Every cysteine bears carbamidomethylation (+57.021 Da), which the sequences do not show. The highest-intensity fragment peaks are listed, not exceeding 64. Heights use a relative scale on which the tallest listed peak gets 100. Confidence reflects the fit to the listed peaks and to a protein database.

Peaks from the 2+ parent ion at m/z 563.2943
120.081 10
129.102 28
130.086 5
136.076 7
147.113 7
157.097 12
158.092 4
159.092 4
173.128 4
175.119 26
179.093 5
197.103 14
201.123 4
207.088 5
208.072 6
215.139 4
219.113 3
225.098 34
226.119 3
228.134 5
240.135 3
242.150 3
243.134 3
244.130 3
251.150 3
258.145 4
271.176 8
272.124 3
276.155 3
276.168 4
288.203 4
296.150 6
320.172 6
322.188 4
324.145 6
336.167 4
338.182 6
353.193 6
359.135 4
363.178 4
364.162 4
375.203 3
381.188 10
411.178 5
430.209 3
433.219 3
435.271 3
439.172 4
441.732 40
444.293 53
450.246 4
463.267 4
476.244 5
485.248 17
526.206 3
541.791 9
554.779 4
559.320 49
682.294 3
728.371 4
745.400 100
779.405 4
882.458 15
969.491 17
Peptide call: (carb)-ISHWDGVIR
How sure: high
Molecular formula: C50H76N16O14 | Precursor mass error: +1.2 ppm | Matched intensity: 78% | Taxon: Homo sapiens | Order not shown by the fragments: G6-V7
Matched peaks: 129.10 is a1, 157.10 is b1, 158.09 is y1-NH3, 159.09 is imm. W, 175.12 is y1, 197.10 is internal SH-CO, 207.09 is internal SH-H2O, 225.10 is internal SH, 226.12 is b2-H2O, 244.13 is b2, 271.18 is y2-NH3, 272.12 is internal DGV, 288.20 is y2, 296.15 is internal HW-CO, 324.15 is internal HW, 353.19 is a3, 359.14 is internal WDG, 363.18 is b3-H2O, 381.19 is b3, 411.18 is internal SHW, 433.22 is y7-NH3++, 439.17 is internal HWD, 441.73 is y7++, 444.29 is y4, 485.25 is y8++, 526.21 is internal SHWD, 554.78 is p-NH3++, 559.32 is y5, 682.29 is b5, 728.37 is y6-NH3, 745.40 is y6, 882.46 is y7, 969.49 is y8

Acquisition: The biological source of the sample is Homo sapiens. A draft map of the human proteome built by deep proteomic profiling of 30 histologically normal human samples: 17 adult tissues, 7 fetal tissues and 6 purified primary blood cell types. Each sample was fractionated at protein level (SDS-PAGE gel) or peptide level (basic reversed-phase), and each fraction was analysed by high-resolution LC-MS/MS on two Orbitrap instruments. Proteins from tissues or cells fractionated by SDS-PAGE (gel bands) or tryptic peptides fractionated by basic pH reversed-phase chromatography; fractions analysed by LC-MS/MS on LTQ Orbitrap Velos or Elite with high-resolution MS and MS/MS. Experimental condition: clinical group: histologically normal; time: adult; material: monocytes; extract: basic reversed-phase peptide fractionation; method: basic reversed-phase fractionation, LTQ Orbitrap Elite; fraction: 13. Protease for the digest: trypsin. Method used for fragmentation: HCD.